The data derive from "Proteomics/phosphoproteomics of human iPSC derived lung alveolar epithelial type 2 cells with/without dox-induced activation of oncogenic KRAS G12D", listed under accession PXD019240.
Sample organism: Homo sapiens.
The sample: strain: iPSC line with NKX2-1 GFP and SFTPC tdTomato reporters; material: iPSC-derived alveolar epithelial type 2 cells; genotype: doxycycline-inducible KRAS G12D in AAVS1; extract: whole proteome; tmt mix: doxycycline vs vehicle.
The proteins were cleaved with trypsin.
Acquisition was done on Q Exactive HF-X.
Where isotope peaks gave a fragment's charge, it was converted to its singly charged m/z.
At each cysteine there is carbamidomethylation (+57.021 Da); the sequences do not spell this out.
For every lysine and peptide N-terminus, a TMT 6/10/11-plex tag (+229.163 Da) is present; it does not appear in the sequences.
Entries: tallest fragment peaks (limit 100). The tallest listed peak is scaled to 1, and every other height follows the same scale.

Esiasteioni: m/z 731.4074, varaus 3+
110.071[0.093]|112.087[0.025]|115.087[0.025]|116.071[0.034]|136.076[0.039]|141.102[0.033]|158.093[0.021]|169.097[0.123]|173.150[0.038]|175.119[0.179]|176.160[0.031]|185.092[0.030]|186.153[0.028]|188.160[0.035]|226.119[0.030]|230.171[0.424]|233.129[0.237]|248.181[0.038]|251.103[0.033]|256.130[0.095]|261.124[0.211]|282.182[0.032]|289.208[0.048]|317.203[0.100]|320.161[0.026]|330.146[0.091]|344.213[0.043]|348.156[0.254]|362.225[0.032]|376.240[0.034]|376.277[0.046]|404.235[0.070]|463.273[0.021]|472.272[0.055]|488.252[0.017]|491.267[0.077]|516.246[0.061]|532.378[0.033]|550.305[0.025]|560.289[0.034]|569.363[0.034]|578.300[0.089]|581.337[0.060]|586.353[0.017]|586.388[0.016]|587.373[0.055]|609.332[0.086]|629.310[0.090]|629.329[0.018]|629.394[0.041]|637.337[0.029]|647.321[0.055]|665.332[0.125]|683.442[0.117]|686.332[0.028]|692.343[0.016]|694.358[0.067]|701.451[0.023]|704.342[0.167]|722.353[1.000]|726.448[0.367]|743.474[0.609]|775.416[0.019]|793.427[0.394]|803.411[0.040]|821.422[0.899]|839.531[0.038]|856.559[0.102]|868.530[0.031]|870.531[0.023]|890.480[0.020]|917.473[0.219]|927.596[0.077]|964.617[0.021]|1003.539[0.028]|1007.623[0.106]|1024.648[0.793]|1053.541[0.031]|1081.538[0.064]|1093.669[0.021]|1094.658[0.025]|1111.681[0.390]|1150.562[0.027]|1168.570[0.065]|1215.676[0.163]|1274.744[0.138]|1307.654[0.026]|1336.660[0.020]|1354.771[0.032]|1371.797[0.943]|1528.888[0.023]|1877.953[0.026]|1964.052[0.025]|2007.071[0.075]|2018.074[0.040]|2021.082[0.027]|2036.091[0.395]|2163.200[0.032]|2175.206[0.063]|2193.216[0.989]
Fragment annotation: immonium R-NH3 at 112.087; immonium Y at 136.076; internal PA-CO at 141.102; y1-NH3 at 158.093; internal PA at 169.097; y1 at 175.119; internal SP at 185.092; tag ion at 230.171; internal PY-CO at 233.129; internal YS at 251.103; internal SPA at 256.130; internal PY at 261.124; internal PAI at 282.182; a1 at 289.208; b1 at 317.203; internal PYS-H2O at 330.146; internal PYS at 348.156; a2 at 376.240; b2 at 404.235; a3 at 463.273; b3 at 491.267; internal PYSPA at 516.246; y2 at 532.378; a4 at 550.305; b4-H2O at 560.289; internal PNK at 569.363; b4 at 578.300; internal PYSPAI at 629.329; y3-NH3 at 629.394; a5 at 637.337; b5-H2O at 647.321; b5 at 665.332; a6 at 694.358; b6-H2O at 704.342; b6 at 722.353; y4-NH3 at 726.448; y4 at 743.474; a7 at 793.427; b7-H2O at 803.411; b7 at 821.422; y5-NH3 at 839.531; y5 at 856.559; y6 at 927.596; y7-NH3 at 1007.623; y7 at 1024.648; a9 at 1053.541; b9 at 1081.538; y8-H2O at 1093.669; y8-NH3 at 1094.658; y8 at 1111.681; b10-H2O at 1150.562; b10 at 1168.570; y9 at 1274.744; b12 at 1336.660; y10-NH3 at 1354.771; y10 at 1371.797
Potential peptides:
1. SSSSSGVPYSPAIPNKR (99%)
Modified residues: only the fixed ones
Formula: C90[13C]8H160N24[15N]2O30
Error: +0.0 ppm
Species: Homo sapiens
Observed mass: 2191.200 Da
Stretches of unproven order: P14-N15